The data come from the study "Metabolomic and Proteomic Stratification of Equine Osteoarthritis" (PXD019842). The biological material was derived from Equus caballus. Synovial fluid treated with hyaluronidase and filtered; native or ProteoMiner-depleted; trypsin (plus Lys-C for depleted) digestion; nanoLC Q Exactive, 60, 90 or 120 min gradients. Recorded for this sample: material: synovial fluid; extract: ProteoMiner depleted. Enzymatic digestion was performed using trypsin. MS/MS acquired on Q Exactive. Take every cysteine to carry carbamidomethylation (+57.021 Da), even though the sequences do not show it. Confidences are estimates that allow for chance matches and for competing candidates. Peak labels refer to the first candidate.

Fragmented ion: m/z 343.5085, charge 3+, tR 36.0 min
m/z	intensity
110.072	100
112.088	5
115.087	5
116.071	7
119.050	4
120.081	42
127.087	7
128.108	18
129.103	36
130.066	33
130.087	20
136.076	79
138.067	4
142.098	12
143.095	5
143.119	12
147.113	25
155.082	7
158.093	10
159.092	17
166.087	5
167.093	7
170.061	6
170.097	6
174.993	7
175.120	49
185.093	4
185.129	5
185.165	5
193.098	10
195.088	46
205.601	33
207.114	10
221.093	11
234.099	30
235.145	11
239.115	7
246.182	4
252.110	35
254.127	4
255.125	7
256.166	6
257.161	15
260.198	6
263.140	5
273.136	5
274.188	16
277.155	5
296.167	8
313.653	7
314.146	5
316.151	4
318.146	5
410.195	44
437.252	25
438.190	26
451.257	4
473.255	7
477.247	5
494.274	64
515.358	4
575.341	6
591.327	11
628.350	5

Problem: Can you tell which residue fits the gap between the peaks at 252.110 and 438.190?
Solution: Subtraction gives 186.080, which matches the residue mass of tryptophan (W) (186.079).

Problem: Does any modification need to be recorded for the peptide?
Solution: No, none.

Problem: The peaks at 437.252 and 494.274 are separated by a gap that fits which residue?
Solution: The observed gap, 57.022, agrees with the residue mass of glycine (G), 57.021.

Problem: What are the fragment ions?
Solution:
ion	m/z
y1	175.120
y2	274.188
y3	437.252
y4	494.274
y5	591.327
y5²⁺	296.167
b2	195.088
b3	252.110
b4	438.190
y1-NH3	158.093
y2-NH3	257.161
y4-NH3	477.247
b3-H2O	234.099
a2	167.093
a4	410.195
PG-CO internal	127.087
PG internal	155.082
GY-CO internal	193.098
GY internal	221.093
YV-CO internal	235.145
YV internal	263.140
PGY internal	318.146
immonium H	110.072
immonium R-NH3	112.088
immonium Y	136.076
immonium W	159.092

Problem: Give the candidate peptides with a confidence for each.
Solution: HGGWPGYVR - 99%

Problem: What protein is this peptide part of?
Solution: Heat shock protein beta-1 (HSPB1, A0A3Q2GTN6), residues 49 to 57.